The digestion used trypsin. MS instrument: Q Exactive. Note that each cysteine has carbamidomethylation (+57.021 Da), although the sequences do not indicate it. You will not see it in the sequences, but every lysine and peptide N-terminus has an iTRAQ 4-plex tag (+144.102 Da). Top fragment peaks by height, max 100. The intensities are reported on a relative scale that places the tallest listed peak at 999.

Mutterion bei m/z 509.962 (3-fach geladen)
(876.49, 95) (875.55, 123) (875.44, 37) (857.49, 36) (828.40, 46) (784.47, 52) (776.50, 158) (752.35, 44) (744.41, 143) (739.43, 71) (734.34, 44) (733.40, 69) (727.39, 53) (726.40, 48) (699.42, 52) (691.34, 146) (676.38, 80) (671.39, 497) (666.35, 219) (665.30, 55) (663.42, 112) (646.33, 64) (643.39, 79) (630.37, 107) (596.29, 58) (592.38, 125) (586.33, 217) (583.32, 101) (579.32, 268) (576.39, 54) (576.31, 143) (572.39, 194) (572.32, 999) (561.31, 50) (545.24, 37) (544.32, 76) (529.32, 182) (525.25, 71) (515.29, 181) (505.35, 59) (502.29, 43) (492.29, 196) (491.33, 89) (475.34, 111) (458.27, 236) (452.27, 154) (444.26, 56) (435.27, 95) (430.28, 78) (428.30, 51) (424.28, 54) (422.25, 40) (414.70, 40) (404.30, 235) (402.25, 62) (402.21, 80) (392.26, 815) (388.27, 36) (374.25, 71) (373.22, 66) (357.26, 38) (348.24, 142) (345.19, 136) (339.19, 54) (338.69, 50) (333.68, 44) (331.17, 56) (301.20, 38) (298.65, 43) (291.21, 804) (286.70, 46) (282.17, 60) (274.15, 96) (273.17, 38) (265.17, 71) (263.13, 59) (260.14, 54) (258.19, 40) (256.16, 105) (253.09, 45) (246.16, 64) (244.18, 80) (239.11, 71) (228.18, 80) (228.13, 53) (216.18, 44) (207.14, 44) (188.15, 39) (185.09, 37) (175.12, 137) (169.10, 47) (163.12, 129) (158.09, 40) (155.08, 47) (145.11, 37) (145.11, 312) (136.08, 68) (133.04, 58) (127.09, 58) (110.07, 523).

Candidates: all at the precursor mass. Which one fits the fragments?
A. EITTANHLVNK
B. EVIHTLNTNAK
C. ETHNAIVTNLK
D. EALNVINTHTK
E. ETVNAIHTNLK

Result: D, EALNVINTHTK.

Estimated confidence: firm, 99%
Annotated peaks:
  291.21 y1
  392.26 y2
  529.32 y3
  265.17 y3(2+)
  630.37 y4
  744.41 y5
  857.49 y6
  274.15 b1
  345.19 b2
  458.27 b3
  572.32 b4
  671.39 b5
  784.47 b6
  374.25 y2-H2O
  256.16 y3-H2O(2+)
  726.40 y5-H2O
  727.39 y5-NH3
  246.16 a1
  430.28 a3
  544.32 a4
  643.39 a5
  228.13 int LN
  239.11 int TH
  110.07 Imm-H
  145.11 tag ion